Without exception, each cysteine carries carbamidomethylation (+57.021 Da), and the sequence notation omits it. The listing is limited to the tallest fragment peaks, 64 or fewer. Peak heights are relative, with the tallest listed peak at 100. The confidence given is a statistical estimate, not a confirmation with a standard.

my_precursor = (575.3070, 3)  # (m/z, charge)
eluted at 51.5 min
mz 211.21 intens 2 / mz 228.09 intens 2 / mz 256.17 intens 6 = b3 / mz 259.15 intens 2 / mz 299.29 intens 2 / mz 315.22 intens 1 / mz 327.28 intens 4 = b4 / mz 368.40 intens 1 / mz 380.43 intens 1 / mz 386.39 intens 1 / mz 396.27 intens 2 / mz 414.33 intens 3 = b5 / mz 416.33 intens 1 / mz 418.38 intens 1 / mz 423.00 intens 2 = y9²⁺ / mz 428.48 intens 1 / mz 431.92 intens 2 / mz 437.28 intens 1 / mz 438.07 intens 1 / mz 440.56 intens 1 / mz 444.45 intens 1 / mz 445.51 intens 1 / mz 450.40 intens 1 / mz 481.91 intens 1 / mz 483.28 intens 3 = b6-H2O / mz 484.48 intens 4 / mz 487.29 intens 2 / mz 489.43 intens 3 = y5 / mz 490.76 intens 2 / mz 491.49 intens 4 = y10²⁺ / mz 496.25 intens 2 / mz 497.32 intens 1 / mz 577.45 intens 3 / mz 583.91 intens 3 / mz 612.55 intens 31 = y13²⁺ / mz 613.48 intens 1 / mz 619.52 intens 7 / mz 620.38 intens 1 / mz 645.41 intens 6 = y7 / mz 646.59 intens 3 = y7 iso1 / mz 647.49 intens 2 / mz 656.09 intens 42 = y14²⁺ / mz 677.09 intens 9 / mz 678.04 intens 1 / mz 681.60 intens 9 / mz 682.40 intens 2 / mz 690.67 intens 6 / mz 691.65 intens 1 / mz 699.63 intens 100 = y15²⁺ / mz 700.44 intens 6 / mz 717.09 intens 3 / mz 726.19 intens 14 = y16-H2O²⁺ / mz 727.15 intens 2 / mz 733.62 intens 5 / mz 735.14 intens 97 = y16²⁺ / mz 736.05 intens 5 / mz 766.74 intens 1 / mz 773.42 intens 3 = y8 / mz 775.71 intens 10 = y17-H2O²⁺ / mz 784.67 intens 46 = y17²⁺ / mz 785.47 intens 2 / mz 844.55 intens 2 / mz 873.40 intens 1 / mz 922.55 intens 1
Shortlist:
- GVVASSAGNHAQGVALSAK (very strong)
Molecular formula: C72H122N24O25 | Bonds covered: 10 of 18 | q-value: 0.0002 | Protein: Threonine ammonia-lyase (B9G79_13350, A0A1Z3NAI7) | Taxon: Bdellovibrio bacteriovorus | Measured neutral mass: 1722.899 Da

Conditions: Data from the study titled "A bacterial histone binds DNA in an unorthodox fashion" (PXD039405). The protease used was trypsin. The technique used to fragment the peptides was CID. Expect fragment mass errors of up to 0.5 m/z.